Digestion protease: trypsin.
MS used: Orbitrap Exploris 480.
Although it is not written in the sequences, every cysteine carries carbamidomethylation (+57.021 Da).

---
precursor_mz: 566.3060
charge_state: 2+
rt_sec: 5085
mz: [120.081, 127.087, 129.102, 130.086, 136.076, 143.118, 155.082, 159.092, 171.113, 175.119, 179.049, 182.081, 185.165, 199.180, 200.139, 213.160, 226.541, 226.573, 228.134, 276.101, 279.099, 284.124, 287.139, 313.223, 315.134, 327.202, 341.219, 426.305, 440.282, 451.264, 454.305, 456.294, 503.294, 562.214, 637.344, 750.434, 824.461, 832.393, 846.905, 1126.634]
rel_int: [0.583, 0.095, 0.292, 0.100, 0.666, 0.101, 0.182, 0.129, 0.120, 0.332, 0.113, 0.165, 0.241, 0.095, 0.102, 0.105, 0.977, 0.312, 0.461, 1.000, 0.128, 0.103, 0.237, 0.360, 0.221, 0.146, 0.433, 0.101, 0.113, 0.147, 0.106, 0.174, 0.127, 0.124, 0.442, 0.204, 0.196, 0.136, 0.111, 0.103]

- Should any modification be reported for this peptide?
  No modification to report.

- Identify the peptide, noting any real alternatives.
  #1 LGGLIVGPENY - 99%

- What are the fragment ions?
  y1	182.08
b2	171.11
b3	228.13
b4	341.22
b5	454.31
y2-17	279.10
y5-17	562.21
a2	143.12
a3	200.14
a4	313.22
a5	426.31
internal-GPE	284.12
Imm-Y	136.08

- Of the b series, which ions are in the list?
  b2, b3, b4 and b5.

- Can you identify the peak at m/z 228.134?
  The ion observed at m/z 228.134 is b3. It represents the first 3 residues (LGG), charge 1+.

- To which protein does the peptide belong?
  Periplasmic protein involved in polysaccharide export (Ferpe_0100, H9U9R9), residues 826 to 836.

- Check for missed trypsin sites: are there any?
  It has none.